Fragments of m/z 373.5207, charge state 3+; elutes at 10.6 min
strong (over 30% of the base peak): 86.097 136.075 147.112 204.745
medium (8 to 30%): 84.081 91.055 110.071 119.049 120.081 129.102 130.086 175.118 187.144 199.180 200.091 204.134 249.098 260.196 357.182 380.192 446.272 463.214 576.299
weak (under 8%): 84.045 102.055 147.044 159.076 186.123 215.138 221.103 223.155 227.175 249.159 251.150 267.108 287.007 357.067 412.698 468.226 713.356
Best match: YLEHLSGDGK
Estimated confidence: 99%
Modifications: none
Precursor mass error: -0.1 ppm
Intensity explained: 70%
Protein match: ATP-dependent 6-phosphofructokinase, platelet type (Pfkp, Q9WUA3)
Organism: Mus musculus
Neutral mass: 1117.540 Da
Residues whose order the peaks leave open: Y1-E3, S6-D8
Peak identities:
* 84.045 = imm. E-H2O
* 84.081 = imm. K-NH3
* 86.097 = imm. L/I
* 102.055 = imm. E
* 110.071 = imm. H
* 129.102 = y1-H2O
* 130.086 = y1-NH3
* 136.075 = imm. Y
* 147.112 = y1
* 186.123 = y2-H2O
* 204.134 = y2
* 223.155 = HL-CO internal
* 249.098 = EH-H2O internal
* 249.159 = a2
* 251.150 = HL internal
* 267.108 = EH internal
* 357.182 = y7++
* 380.192 = LEH internal
* 412.698 = y8-H2O++
* 463.214 = y5
* 576.299 = y6
* 713.356 = y7

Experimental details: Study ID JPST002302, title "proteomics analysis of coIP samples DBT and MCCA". The biological material was derived from Mus musculus. Peptides were generated by digestion with trypsin. Instrument used: Q Exactive. Fragmentation used: HCD.